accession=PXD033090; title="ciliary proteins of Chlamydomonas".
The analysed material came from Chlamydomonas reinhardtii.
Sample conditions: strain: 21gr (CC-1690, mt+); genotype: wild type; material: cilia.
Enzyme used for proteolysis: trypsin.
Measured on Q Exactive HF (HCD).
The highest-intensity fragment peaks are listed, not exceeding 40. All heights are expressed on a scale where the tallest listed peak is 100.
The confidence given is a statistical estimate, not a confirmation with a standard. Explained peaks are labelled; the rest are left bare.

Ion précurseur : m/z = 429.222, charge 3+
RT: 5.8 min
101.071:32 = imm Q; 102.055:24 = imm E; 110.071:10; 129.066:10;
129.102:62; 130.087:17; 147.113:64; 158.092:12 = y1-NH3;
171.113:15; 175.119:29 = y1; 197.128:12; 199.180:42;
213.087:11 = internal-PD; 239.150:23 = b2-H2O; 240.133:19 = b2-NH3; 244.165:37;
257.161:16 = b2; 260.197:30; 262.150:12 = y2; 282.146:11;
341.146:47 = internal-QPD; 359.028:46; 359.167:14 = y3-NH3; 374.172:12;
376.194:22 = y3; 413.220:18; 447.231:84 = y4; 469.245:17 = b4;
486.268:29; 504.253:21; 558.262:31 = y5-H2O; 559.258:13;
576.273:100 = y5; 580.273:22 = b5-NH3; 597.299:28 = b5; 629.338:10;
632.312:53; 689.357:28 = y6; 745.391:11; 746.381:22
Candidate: KQPDQIEANSR
Confidence: near certain
Not ruled out: none in contention
PTMs: none | Chemical formula: C52H88N18O20 | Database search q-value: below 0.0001